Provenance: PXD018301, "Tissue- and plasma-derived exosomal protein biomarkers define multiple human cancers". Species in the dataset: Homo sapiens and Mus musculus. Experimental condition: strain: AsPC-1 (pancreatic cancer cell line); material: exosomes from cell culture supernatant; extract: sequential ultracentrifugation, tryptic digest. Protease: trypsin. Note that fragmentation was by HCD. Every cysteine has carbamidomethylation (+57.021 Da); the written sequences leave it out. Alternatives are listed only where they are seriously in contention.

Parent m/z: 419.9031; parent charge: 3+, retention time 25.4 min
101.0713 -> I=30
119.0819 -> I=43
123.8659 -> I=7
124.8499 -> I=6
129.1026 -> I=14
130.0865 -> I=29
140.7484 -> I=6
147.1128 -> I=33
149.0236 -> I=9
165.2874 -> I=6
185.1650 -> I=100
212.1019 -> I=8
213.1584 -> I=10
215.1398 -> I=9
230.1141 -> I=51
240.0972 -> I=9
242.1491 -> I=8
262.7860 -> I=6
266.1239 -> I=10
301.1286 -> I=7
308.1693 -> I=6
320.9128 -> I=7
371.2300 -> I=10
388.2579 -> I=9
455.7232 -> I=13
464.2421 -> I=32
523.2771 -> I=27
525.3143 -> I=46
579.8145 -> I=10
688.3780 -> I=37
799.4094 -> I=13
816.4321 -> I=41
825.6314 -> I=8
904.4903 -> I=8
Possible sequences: {"VLTQQYHQLK": "99%"}
PTMs: none
Explained intensity: 80%
Cleavages seen: 7 of 9
Observed mass: 1256.687 Da
Fragment ions: 101.0713 imm Q, 129.1026 y1-H2O, 130.0865 y1-NH3, 147.1128 y1, 185.1650 a2, 212.1019 TQ-H2O internal, 213.1584 b2, 215.1398 LT internal, 230.1141 TQ internal, 242.1491 QL internal, 266.1239 HQ internal, 301.1286 YH internal, 371.2300 y3-NH3, 388.2579 y3, 464.2421 y7-NH3^2, 523.2771 y8^2, 525.3143 y4, 579.8145 y9^2, 688.3780 y5, 799.4094 y6-NH3, 816.4321 y6